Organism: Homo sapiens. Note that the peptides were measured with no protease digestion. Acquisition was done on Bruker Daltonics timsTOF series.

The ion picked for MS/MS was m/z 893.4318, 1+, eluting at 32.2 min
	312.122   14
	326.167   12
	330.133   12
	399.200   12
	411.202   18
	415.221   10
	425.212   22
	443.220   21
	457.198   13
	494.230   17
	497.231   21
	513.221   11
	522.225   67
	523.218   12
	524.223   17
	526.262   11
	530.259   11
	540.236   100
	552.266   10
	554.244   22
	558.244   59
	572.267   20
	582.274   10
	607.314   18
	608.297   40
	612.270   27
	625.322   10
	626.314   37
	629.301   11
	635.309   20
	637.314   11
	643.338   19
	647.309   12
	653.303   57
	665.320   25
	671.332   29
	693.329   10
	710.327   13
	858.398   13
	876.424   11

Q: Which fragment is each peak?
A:
* 608.297 = y6
* 665.320 = y7 +G
* 457.198 = b5
* 558.244 = b6 +T
* 671.332 = b7 +L
* 647.309 = y7-H2O
* 540.236 = b6-H2O
* 710.327 = b8-H2O
* 530.259 = a6
* 643.338 = a7
* 330.133 = internal GGNT

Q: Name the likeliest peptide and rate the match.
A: EVGGNTLGF 0.99

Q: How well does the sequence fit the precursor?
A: The error is -5.1 ppm, given a calculated m/z of 893.4363.